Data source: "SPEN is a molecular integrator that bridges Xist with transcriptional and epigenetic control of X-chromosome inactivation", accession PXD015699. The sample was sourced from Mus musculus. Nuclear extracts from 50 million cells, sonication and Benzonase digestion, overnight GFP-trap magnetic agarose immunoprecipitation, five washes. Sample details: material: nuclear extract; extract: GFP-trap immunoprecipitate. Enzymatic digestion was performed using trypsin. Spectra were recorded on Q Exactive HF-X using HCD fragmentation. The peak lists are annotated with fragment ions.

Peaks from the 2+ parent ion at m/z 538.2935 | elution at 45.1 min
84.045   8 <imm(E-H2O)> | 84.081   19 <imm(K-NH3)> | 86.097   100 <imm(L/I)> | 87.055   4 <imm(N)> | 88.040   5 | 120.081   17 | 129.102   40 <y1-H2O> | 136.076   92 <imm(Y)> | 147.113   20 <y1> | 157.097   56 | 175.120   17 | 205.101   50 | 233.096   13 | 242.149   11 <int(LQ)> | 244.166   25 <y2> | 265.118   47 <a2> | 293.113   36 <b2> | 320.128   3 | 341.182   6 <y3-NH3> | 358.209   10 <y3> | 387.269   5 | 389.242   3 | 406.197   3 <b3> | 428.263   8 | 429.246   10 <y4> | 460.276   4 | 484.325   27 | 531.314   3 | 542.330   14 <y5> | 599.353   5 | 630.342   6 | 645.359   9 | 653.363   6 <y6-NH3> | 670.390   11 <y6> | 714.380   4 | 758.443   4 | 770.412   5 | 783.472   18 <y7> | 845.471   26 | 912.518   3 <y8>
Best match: YELQLANPK (confidence 99%)
Precursor mass error: +1.4 ppm
Intensity explained: 64%
Bonds covered: 8 of 8
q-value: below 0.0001
Taxon: Mus musculus
Precursor neutral mass: 1074.572 Da
Stretches of unproven order: none